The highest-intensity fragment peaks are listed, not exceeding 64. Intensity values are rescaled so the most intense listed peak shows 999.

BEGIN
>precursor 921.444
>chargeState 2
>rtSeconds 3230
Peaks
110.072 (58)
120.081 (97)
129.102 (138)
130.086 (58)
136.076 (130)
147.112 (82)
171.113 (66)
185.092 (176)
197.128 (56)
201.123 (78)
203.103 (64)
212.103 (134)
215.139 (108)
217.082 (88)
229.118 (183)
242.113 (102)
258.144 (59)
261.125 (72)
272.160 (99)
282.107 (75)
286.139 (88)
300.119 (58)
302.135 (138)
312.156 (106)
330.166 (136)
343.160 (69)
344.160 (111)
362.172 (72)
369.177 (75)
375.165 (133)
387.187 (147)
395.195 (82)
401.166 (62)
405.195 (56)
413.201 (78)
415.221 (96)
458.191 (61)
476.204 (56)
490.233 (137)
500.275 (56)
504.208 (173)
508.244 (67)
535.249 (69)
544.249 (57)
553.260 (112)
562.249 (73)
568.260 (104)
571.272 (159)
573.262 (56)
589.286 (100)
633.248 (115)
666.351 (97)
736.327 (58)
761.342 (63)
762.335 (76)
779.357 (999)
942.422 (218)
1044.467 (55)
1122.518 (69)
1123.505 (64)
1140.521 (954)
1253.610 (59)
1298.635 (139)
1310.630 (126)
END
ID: LDTTTGLPTYPNYEEK 0.99
Calculated mass: 1840.8731 Da; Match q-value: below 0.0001; Order not fixed by the main ion series: L1-D2, P8-T9, P11-N12
Explained peaks: {"147.112": "y1+ +K", "405.195": "y3+ +EE", "568.260": "y4+ +Y", "779.357": "y6+ +PN", "942.422": "y7+ +Y", "1140.521": "y9+ +PT", "1253.610": "y10+ +L", "1310.630": "y11+ +G", "229.118": "b2+ +LD", "330.166": "b3+ +T", "589.286": "b6+ +TTG", "129.102": "y1-H2O+", "130.086": "y1-NH3+", "258.144": "y2-H2O+", "387.187": "y3-H2O+", "761.342": "y6-H2O+", "762.335": "y6-NH3+", "1122.518": "y9-H2O+", "1123.505": "y9-NH3+", "562.249": "y9-NH3++", "312.156": "b3-H2O+", "413.201": "b4-H2O+", "571.272": "b6-H2O+", "201.123": "a2+", "171.113": "int GL", "185.092": "int TT-H2O", "203.103": "int TT", "212.103": "int PN", "217.082": "int DT", "261.125": "int YP", "272.160": "int TGL", "344.160": "int PTY-H2O", "362.172": "int PTY", "375.165": "int YPN", "504.208": "int PNYE", "633.248": "int PNYEE", "736.327": "int PTYPNY", "136.076": "imm. Y"}

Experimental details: Sampled organism(s): Drosophila melanogaster. The digest was prepared with trypsin. Which instrument and fragmentation? Q Exactive and HCD.